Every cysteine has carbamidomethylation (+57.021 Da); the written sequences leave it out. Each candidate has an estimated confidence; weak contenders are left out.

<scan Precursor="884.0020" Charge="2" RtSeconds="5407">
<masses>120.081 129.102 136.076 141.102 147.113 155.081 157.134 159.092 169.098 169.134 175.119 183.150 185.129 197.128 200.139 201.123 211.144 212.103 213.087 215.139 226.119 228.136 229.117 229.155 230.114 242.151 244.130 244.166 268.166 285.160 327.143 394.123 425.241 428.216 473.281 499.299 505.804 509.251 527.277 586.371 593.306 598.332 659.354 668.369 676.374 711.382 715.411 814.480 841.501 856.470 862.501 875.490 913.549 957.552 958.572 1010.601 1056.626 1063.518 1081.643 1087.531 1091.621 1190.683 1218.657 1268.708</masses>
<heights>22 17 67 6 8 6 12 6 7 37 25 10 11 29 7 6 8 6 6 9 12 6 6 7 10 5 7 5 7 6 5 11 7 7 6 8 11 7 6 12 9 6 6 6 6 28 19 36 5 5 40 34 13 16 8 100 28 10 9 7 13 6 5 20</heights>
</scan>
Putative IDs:
1. [Carbamyl]-VLSRPDVPALPQIYR, probability 0.35
Fragment annotation: 136.076 [immonium Y], 175.119 [y1], 268.166 [internal-VPA], 499.299 [b4], 659.354 [y5-NH3], 676.374 [y5], 711.382 [b6], 715.411 [b13++], 875.490 [precursor-NH3++], 957.552 [y8], 1056.626 [y9], 1091.621 [b10], 1268.708 [y11]

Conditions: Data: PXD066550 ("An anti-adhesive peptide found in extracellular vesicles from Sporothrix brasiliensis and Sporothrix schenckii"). The sample was sourced from Sporothrix sp. Extracellular vesicles were isolated from two sporotrichosis agents, Sporothrix brasiliensis and Sporothrix schenckii, grown on solid medium, and their protein cargo was characterised by label-free proteomics to find shared and species-specific components. Three biological replicates per species were run, mostly in technical duplicate. For digestion, trypsin was used. Measured on Orbitrap Exploris 480 (HCD).